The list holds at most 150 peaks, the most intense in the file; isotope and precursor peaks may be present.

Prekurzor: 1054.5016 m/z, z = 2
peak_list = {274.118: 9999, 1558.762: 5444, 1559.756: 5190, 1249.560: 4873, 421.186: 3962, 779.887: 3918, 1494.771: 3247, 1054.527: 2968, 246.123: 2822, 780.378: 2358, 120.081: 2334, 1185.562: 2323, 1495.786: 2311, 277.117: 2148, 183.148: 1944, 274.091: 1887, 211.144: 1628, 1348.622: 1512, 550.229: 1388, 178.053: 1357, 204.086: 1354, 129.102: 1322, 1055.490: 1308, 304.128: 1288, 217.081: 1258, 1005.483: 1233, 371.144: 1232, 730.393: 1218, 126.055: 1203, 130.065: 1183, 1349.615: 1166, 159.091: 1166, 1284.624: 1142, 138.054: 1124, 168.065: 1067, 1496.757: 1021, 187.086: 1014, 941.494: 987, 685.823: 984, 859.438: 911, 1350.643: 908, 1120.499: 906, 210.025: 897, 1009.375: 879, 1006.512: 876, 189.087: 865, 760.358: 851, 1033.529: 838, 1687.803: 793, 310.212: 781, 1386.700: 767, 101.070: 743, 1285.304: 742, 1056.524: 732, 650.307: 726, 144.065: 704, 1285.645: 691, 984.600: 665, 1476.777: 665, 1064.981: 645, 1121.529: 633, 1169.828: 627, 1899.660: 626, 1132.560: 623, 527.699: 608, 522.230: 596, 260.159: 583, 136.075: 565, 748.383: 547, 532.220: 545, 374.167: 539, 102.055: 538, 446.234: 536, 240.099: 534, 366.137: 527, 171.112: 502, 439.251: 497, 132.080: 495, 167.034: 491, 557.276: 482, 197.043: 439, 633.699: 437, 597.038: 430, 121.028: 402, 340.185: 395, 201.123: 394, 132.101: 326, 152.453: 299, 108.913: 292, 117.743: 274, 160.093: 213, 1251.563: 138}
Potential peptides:
  SWFEPLVEDM[Oxidation]QRQWAGL, probability 0.99
PTMs: oxidation on M10; Precursor error: +2.5 ppm; Cleavages seen: 11 of 16
Marked peaks: [(274.12, "b2+"), (1558.76, "y13+"), (1559.76, "y13+ iso1"), (1249.56, "y10+"), (421.19, "b3+"), (779.89, "y13++"), (1494.77, "y13-CH4SO+"), (246.12, "a2+"), (120.08, "imm. F"), (1185.56, "y10-CH4SO+"), (1495.79, "y13-CH4SO+ iso1"), (277.12, "internal-FE"), (183.15, "internal-PL-CO"), (211.14, "internal-PL"), (1348.62, "y11+"), (550.23, "b4+"), (1005.48, "y8+"), (730.39, "y6+"), (1349.62, "y11+ iso1"), (159.09, "imm. W"), (1284.62, "y11-CH4SO+"), (941.49, "y8-CH4SO+"), (859.44, "b7+"), (1120.50, "y9+"), (760.36, "b6+"), (1687.80, "y14+"), (310.21, "internal-PLV"), (101.07, "imm. Q"), (1056.52, "y9-CH4SO+"), (522.23, "a4+"), (260.16, "y3+"), (532.22, "b4-H2O+"), (374.17, "internal-FEP"), (102.06, "imm. E"), (446.23, "y4+"), (171.11, "y2-H2O+"), (439.25, "internal-EPLV"), (557.28, "y5-NH3+"), (340.19, "internal-EPL"), (132.10, "y1+"), (160.09, "imm. W iso1")]

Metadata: This one is from Homo sapiens. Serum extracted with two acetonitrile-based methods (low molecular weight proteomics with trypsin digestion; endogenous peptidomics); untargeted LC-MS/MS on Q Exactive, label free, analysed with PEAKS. Sample details: material: serum. No protease was used to prepare these peptides. MS/MS acquired on Q Exactive.